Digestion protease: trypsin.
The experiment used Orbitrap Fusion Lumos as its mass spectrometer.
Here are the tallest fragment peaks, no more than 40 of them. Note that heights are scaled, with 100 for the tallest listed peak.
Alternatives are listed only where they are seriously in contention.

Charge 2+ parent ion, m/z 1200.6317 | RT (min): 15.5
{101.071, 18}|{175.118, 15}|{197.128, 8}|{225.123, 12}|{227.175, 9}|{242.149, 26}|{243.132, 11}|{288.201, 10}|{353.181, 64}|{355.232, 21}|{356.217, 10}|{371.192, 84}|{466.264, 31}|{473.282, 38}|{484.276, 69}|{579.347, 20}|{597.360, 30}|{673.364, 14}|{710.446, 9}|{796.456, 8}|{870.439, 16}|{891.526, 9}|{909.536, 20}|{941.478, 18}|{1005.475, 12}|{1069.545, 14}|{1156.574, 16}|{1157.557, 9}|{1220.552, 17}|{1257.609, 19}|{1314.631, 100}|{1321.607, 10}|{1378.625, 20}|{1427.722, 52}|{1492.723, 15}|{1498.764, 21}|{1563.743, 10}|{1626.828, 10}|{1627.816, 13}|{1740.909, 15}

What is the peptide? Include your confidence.
ELQLILQALGTSQANM[Oxidation]AEGQLR - high

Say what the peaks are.
y13-CH4SO at 1314.63; b3 at 371.19; b4 at 484.28; b3-H2O at 353.18; y14-CH4SO at 1427.72; y4 at 473.28; b4-H2O at 466.26; b5 at 597.36; LQ internal at 242.15; y15-CH4SO at 1498.76; LQL internal at 355.23; y13 at 1378.63; b8 at 909.54; b5-H2O at 579.35; y12-CH4SO at 1257.61; immonium Q at 101.07; y9-CH4SO at 941.48; y11 at 1220.55; y11-CH4SO at 1156.57; y8-CH4SO at 870.44; y1 at 175.12; y6 at 673.36; y9 at 1005.48; b2-H2O at 225.12; b2 at 243.13; y12 at 1321.61; y2 at 288.20; b8-H2O at 891.53; b6 at 710.45; LI internal at 227.18

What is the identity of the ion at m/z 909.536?
m/z 909.536: b8, the first 8 residues (ELQLILQA), charge 1+.